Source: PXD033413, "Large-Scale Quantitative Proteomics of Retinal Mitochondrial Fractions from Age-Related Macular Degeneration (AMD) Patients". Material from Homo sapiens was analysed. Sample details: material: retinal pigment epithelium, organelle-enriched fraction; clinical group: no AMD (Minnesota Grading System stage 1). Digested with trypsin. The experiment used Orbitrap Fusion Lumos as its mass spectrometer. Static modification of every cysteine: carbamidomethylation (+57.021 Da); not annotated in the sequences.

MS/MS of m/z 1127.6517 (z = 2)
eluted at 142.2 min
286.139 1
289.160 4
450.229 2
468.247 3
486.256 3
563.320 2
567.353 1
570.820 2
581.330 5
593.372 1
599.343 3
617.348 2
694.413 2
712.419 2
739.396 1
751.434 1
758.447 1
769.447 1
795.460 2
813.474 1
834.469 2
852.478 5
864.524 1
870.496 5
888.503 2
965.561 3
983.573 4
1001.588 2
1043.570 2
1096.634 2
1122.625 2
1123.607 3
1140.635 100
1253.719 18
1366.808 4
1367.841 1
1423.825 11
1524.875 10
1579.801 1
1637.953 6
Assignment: TTTLSILTGLLPPTSGTVLVGGR (0.90)
Elemental formula: C100H176N26O32; Intensity explained: 84%; Bonds covered: 9 of 22; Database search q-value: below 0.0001; Source protein: Retinal-specific phospholipid-transporting ATPase ABCA4 (ABCA4, P78363); Residues: 970-992
Annotated peaks:
  289.160 y3
  758.447 y8
  1043.570 y11
  1140.635 y12
  570.820 y12++
  1253.719 y13
  1366.808 y14
  1423.825 y15
  712.419 y15++
  1524.875 y16
  1637.953 y17
  617.348 b6
  888.503 b9
  1001.588 b10
  1122.625 y12-H2O
  1123.607 y12-NH3
  286.139 b3-H2O
  486.256 b5-H2O
  599.343 b6-H2O
  813.474 b8-H2O
  870.496 b9-H2O
  983.573 b10-H2O